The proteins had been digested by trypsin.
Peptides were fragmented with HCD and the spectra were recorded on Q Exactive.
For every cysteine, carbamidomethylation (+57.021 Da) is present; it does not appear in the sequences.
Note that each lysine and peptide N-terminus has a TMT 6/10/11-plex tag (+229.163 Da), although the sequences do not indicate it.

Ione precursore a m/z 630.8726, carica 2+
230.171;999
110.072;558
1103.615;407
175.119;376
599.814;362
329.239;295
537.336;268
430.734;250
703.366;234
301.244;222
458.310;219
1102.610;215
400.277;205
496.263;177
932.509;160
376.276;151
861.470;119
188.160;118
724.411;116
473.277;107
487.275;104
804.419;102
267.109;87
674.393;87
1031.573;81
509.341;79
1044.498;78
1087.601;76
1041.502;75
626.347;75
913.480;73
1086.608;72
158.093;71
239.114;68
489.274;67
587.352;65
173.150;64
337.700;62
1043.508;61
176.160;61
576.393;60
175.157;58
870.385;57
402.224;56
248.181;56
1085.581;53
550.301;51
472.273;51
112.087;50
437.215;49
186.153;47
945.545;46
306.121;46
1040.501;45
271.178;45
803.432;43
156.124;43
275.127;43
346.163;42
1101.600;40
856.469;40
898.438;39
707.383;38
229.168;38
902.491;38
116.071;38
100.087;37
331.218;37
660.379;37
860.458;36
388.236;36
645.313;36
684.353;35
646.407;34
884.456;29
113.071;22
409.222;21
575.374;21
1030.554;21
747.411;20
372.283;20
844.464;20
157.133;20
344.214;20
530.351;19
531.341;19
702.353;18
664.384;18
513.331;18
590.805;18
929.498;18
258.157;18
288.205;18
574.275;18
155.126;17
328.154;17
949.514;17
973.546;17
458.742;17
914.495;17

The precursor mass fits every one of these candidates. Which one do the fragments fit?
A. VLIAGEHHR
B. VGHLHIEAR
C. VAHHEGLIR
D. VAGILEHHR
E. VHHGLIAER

Option C. A count of matched b and y ions gives 4 for A, 4 for B, 18 for C, 6 for D and 5 for E.

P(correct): 0.99
Ions assigned: 230.171 is cleaved tag, 110.072 is imm(H), 175.119 is y1, 329.239 is b1, 537.336 is b3, 430.734 is b6(2+), 301.244 is a1, 458.310 is y4, 400.277 is b2, 932.509 is y8, 861.470 is y7, 724.411 is y6, 487.275 is b7(2+), 674.393 is b4, 509.341 is a3, 158.093 is y1-NH3, 587.352 is y5, 337.700 is b4(2+), 402.224 is b5(2+), 112.087 is imm(R-NH3), 437.215 is HEGL internal, 945.545 is a7, 271.178 is y2-NH3, 803.432 is b5, 346.163 is AHH internal, 707.383 is y6-NH3, 860.458 is b6, 372.283 is a2, 288.205 is y2, 973.546 is b7, 914.495 is y8-H2O